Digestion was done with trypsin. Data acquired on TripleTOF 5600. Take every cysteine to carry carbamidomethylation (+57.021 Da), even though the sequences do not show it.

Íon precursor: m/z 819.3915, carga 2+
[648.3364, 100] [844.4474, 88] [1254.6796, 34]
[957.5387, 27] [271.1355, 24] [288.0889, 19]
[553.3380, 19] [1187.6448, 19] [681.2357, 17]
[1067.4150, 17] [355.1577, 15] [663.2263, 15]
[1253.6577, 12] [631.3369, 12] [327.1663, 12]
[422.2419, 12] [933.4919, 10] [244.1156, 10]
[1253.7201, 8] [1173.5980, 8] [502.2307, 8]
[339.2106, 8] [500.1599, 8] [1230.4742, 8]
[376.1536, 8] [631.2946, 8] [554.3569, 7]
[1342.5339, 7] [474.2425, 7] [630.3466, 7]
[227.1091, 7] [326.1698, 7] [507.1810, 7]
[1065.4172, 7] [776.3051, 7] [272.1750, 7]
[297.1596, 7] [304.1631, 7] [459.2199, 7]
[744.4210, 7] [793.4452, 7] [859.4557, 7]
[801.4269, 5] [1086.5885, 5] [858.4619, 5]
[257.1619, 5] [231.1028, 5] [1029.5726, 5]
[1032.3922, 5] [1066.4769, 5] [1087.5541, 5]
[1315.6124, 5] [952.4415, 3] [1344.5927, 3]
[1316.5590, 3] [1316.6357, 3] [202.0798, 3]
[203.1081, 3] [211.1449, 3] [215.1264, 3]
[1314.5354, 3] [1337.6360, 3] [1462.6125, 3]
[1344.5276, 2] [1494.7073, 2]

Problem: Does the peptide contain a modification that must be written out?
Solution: No modification to report.

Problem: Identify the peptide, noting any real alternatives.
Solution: DGDYTEIPVPEQFK
Reliability: secure

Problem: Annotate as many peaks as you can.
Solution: internal IP at 211.1449, internal VPE at 326.1698, y3 at 422.2419, internal PEQF at 502.2307, y5 at 648.3364, b6-H2O at 663.2263, b6 at 681.2357, b7-H2O at 776.3051, y7 at 844.4474, y8 at 957.5387, y9 at 1086.5885, y10 at 1187.6448, b12 at 1344.5927

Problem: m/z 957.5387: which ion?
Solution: The ion y8 gives the peak at m/z 957.5387; it corresponds to the last 8 residues (IPVPEQFK), charge 1+.